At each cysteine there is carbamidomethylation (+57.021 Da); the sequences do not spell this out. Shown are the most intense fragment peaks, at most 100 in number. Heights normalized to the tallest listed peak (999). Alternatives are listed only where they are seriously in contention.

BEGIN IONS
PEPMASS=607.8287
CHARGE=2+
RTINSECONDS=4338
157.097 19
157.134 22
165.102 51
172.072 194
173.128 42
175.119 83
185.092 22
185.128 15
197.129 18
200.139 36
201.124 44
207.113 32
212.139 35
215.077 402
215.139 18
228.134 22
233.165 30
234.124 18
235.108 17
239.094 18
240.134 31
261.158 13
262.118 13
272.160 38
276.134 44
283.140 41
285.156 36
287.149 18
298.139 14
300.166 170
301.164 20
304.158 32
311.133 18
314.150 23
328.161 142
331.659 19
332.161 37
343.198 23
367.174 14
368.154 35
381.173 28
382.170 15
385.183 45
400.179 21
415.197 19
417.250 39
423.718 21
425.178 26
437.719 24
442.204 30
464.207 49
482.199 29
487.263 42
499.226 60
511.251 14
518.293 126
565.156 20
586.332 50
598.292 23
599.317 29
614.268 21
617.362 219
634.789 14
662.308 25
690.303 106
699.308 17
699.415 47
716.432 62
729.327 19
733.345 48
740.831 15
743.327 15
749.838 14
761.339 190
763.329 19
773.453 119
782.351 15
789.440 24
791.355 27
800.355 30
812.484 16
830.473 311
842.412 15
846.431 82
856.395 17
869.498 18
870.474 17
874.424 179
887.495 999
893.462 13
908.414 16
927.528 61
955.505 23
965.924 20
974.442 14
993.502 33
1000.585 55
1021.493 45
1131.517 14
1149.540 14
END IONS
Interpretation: (carb)-GNLGGGVVTIER (prob. 99%)
Mods: carbamylation on the N-terminus
Molecular formula: C50H87N17O18
Share of listed intensity explained: 58%
Source protein: Large ribosomal subunit protein eL22 (RPL22, P35268)
Measured neutral mass: 1213.643 Da
Residues whose order the peaks leave open: G1-N2
Fragment annotation: 175.12 = y1+ | 304.16 = y2+ | 417.25 = y3+ | 518.29 = y4+ | 617.36 = y5+ | 716.43 = y6+ | 773.45 = y7+ | 830.47 = y8+ | 887.50 = y9+ | 1000.59 = y10+ | 215.08 = b2+ | 328.16 = b3+ | 385.18 = b4+ | 442.20 = b5+ | 499.23 = b6+ | 598.29 = b7+ | 870.47 = y9-NH3+ | 311.13 = b3-NH3+ | 367.17 = b4-H2O+ | 368.15 = b4-NH3+ | 425.18 = b5-NH3+ | 482.20 = b6-NH3+ | 300.17 = a3+ | 599.32 = parent-NH3++ | 157.10 = internal-GV | 173.13 = internal-VT-CO | 197.13 = internal-TI-H2O | 200.14 = internal-NL-CO | 201.12 = internal-VT | 215.14 = internal-TI | 228.13 = internal-NL
Likely also present: NGIDILVGTPGR (2+), giving 172.07 = b2+ | 285.16 = b3+ | 487.26 = y5+ | 586.33 = y6+ | 699.42 = y7+ | 927.53 = y9+

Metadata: This sample is of Homo sapiens origin. Experimental condition: strain: NB4; material: cells; medium: RPMI-1640; method: label-free nanoLC-MS/MS, Q Exactive, Top10 HCD. Peptides were fragmented with HCD.